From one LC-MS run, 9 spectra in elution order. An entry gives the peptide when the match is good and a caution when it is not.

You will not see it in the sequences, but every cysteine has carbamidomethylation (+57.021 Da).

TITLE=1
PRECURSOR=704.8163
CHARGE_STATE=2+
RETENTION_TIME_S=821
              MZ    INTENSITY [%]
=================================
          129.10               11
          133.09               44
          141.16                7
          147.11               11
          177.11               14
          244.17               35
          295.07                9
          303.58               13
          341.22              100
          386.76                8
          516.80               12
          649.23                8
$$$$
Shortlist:
- M(ox)M(ox)GECQISVPPK: 0.55
- something unlisted: 0.45
Identified fragments: y3 (341.22); y2 (244.17); y1-H2O (129.10); y1 (147.11); b2 (295.07)

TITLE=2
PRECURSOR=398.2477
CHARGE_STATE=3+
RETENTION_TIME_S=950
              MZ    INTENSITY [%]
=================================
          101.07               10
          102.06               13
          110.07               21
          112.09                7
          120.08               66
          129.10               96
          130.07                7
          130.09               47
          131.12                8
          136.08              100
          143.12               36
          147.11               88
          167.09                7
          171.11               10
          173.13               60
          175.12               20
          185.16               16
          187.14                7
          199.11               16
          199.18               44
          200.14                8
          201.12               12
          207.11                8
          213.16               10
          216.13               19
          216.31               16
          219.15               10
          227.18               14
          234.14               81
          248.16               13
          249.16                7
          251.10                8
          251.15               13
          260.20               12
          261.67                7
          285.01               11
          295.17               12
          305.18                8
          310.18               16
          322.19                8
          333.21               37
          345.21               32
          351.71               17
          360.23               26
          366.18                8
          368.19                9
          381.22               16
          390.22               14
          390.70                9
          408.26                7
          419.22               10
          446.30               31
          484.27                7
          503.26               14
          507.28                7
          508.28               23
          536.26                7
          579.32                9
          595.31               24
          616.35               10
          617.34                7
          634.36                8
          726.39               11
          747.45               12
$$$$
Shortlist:
- KKVDYLIVSK: 0.85
- something unlisted: 0.15
Calculated mass: 1191.7227 Da
Bond coverage: 6 of 9
Taxon: Anncaliia algerae
Identified fragments: Y immonium (136.08); b2(2+) (129.10); y1 (147.11); y2 (234.14); y1-NH3 (130.09); internal LI-CO (199.18); y3 (333.21); y4 (446.30); y2-H2O (216.13); internal IV-CO (185.16); internal LI (227.18); b6 (747.45); b5-H2O (616.35); internal IV (213.16); b5 (634.36); b5-NH3 (617.34)

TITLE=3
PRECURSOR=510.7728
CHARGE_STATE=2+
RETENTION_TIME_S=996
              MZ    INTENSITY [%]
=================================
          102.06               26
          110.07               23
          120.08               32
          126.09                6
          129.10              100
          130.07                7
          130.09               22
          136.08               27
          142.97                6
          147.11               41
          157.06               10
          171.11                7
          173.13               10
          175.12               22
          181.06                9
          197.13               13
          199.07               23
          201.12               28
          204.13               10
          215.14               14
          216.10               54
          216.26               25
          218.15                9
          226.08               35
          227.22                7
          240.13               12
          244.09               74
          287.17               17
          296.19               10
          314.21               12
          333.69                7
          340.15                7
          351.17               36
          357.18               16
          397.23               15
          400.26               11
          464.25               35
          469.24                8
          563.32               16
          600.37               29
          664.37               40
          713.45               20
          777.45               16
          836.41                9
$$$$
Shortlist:
- NEITVIM(ox)GK: 0.99
Calculated mass: 1019.5321 Da
Bond coverage: 7 of 8
Taxon: Anncaliia algerae
Identified fragments: y1-H2O (129.10); b2 (244.09); a2 (216.10); y1 (147.11); y6 (664.37); y3 (351.17); b2-H2O (226.08); y4 (464.25); y6-CH4SO (600.37); internal TV (201.12); E immonium (102.06); y1-NH3 (130.09); y7-CH4SO (713.45); y3-CH4SO (287.17); b3 (357.18); y5 (563.32); internal IT (215.14); internal IT-H2O (197.13); internal ITV (314.21); y4-CH4SO (400.26); internal ITV-H2O (296.19); internal TV-CO (173.13); y2 (204.13); b3-NH3 (340.15)

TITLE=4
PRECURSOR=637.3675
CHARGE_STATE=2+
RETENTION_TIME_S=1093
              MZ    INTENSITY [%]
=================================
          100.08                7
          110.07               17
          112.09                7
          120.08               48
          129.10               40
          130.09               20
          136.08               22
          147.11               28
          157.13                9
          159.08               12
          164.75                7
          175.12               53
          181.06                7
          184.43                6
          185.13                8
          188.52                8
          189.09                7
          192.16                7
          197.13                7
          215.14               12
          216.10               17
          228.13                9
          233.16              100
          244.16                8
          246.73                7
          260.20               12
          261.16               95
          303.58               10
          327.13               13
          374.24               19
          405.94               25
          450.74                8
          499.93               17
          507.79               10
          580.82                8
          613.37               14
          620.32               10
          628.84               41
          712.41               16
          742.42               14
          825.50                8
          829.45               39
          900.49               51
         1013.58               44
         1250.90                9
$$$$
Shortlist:
- IFLASENVRPK: 0.99
Calculated mass: 1272.7190 Da
Bond coverage: 8 of 10
Taxon: Anncaliia algerae
Identified fragments: a2 (233.16); b2 (261.16); y8 (900.49); F immonium (120.08); y9 (1013.58); p-NH3(2+) (628.84); y1-H2O (129.10); y7 (829.45); y1 (147.11); y1-NH3 (130.09); b3 (374.24); y5 (613.37); y6 (742.42); internal AS (159.08); internal LA-CO (157.13); y10(2+) (580.82); internal LA (185.13); y2 (244.16); y8(2+) (450.74); R-NH3 immonium (112.09)

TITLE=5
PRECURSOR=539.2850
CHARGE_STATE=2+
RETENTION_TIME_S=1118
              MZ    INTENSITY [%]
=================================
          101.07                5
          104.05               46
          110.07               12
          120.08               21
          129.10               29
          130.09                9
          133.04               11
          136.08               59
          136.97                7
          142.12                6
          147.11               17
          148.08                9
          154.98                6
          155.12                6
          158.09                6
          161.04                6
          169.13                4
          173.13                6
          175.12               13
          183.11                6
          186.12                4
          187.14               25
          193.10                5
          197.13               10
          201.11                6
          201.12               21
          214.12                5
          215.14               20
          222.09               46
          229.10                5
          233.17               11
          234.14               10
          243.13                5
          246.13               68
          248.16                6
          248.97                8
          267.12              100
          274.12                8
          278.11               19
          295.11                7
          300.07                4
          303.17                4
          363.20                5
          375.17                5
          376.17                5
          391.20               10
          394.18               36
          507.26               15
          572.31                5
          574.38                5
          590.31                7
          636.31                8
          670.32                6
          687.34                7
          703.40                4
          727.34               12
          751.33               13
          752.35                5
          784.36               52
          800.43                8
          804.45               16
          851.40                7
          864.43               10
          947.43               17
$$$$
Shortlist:
- CITIENVTK: 0.80
- something unlisted: 0.20
Identified fragments: a2 (246.13); y1-H2O (129.10); y1 (147.11); y7 (804.45); a1 (133.04); y1-NH3 (130.09); b2 (274.12); y5 (590.31); y2 (248.16); y5-H2O (572.31); b3 (375.17); y6 (703.40)

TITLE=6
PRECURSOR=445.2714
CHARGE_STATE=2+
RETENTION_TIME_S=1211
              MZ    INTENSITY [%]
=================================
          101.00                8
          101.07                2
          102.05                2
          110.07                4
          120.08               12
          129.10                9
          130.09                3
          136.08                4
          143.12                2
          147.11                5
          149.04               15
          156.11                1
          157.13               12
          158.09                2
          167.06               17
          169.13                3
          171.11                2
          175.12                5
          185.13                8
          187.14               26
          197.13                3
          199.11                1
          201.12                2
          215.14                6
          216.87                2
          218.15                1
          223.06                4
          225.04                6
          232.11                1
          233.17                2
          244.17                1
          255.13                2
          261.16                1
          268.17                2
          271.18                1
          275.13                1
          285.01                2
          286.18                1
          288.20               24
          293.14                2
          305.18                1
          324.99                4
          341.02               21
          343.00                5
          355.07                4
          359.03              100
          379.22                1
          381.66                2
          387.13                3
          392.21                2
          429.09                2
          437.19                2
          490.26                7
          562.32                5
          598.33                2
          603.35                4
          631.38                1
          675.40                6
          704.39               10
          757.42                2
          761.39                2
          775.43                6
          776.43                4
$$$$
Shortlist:
- TLLGISSAK: 0.95
Calculated mass: 888.5280 Da
Bond coverage: 6 of 8
Taxon: Anncaliia algerae
Identified fragments: a2 (187.14); y1-H2O (129.10); y7 (675.40); b2 (215.14); y6 (562.32); y1 (147.11); b2-H2O (197.13); y1-NH3 (130.09); y4 (392.21); y2-NH3 (201.12); y3 (305.18); y2 (218.15)

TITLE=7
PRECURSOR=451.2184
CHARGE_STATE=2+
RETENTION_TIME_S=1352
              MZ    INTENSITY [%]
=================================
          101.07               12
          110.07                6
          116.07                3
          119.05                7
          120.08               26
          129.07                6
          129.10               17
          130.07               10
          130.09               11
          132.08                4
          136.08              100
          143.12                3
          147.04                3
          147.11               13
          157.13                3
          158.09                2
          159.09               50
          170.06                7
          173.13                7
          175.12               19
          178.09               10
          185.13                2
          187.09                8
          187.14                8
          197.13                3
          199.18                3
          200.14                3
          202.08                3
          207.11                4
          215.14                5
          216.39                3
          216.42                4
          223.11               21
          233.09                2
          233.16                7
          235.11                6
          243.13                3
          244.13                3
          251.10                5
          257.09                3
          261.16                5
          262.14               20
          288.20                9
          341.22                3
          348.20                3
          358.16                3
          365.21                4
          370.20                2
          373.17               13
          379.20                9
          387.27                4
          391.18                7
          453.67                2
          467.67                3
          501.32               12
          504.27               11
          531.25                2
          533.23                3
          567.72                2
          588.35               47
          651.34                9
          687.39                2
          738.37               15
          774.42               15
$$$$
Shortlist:
- YSFLEDK: 0.98
Calculated mass: 900.4229 Da
Bond coverage: 6 of 6
Taxon: Anncaliia algerae
Identified fragments: Y immonium (136.08); F immonium (120.08); a2 (223.11); y2 (262.14); y1-H2O (129.10); y6 (738.37); y1 (147.11); y3-H2O (373.17); y1-NH3 (130.09); y4 (504.27); y5 (651.34); y3 (391.18); internal FL-CO (233.16); internal SF (235.11); internal FL (261.16); b2 (251.10); internal LE-CO (215.14); internal SF-CO (207.11); internal LED (358.16); internal LE (243.13); y2-H2O (244.13); b2-H2O (233.09)

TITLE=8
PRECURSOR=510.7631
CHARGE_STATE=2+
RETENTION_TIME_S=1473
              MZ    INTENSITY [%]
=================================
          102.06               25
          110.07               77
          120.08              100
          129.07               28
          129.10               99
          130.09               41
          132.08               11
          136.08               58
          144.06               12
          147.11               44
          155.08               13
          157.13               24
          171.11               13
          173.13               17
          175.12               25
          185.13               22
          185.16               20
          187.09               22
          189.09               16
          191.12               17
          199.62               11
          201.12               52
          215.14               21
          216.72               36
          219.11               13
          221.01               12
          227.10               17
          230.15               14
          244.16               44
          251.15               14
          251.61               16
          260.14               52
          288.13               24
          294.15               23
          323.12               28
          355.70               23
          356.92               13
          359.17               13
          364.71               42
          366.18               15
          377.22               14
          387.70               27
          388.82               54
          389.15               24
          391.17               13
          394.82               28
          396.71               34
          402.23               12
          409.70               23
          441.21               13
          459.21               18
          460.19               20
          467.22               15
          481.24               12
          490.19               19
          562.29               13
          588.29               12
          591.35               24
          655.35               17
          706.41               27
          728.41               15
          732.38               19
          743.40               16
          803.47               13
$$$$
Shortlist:
- DLHTLFM(ox)K: 0.85
- something unlisted: 0.15
Calculated mass: 1019.5110 Da
Bond coverage: 6 of 7
Identified fragments: F immonium (120.08); y1-H2O (129.10); H immonium (110.07); a2 (201.12); y1 (147.11); y6-CH4SO(2+) (364.71); y1-NH3 (130.09); y6(2+) (396.71); y6-H2O(2+) (387.70); y5-CH4SO (591.35); y2 (294.15); y5 (655.35); y6-CH4SO (728.41); b4 (467.22); b3 (366.18); y2-CH4SO (230.15); y3-CH4SO (377.22); y3 (441.21); b5-H2O (562.29)

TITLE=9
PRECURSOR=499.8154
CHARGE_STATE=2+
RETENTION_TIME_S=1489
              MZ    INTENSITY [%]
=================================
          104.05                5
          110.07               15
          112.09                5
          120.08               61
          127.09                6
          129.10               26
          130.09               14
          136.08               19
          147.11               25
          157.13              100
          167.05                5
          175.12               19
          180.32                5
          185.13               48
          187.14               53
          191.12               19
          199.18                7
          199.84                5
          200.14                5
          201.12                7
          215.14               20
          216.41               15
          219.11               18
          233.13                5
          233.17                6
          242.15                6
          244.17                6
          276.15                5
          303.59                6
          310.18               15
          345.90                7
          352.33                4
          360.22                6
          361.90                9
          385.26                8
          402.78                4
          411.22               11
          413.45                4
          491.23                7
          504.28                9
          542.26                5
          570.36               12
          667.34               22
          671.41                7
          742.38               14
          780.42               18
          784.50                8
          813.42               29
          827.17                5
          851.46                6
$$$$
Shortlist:
- TIITPLNVK: 0.85
- something unlisted: 0.15
Calculated mass: 997.6172 Da
Bond coverage: 5 of 8
Taxon: Anncaliia algerae
Identified fragments: a2 (187.14); y1-H2O (129.10); y1 (147.11); b2 (215.14); y1-NH3 (130.09); y5 (570.36); y7 (784.50); y6 (671.41); y3 (360.22)

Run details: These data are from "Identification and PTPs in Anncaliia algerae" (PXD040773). Sampled organism(s): Anncaliia algerae. Recorded for this sample: material: purified polar tubes from germinated spores; extract: 2.5% SDS extract. Enzymatic digestion was performed using trypsin. Fragmentation was carried out by HCD, with Q Exactive HF as the instrument.